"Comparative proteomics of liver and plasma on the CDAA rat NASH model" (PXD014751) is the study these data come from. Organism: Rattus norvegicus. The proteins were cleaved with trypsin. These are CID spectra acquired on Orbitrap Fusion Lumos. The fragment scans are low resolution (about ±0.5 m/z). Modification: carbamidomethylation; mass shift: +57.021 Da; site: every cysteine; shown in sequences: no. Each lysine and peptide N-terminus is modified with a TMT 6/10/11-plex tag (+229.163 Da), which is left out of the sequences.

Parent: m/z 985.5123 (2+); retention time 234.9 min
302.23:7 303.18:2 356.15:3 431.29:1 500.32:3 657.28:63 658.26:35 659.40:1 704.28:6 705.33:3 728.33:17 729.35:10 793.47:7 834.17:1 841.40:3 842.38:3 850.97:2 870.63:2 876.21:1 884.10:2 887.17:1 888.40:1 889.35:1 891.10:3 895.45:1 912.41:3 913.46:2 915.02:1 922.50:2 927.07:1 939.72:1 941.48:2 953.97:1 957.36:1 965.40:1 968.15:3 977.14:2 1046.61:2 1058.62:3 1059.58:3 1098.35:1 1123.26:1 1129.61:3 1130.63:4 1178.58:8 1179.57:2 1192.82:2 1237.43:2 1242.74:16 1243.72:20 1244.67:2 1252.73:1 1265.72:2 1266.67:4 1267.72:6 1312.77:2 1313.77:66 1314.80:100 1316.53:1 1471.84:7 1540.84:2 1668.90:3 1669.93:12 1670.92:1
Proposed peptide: AGFAQPSGLALAPEEPW
Confidence: high, 99%
Modified residues: only the fixed ones; Molecular formula: C89[13C]4H137N20[15N]O26; Precursor error: -2.4 ppm; Matched intensity: 55%; Backbone bonds with an ion: 7 of 16; Organism: Rattus norvegicus; Precursor neutral mass: 1969.010 Da; Peptide ends: one end was not made by the enzyme
Explained peaks:
| m/z | ion |
|---|---|
| 302.23 | y2+ |
| 657.28 | y5+ |
| 658.26 | y5+ 13C |
| 704.28 | b5+ |
| 705.33 | b5+ 13C |
| 728.33 | y6+ |
| 729.35 | y6+ 13C |
| 841.40 | y7+ |
| 870.63 | b7-H2O+ |
| 912.41 | y8+ |
| 1058.62 | b9+ |
| 1059.58 | b9+ 13C |
| 1129.61 | b10+ |
| 1242.74 | b11+ |
| 1266.67 | y12+ |
| 1313.77 | b12+ |
| 1668.90 | b15+ |
| 1669.93 | y16+ |
| 1670.92 | y16+ 13C |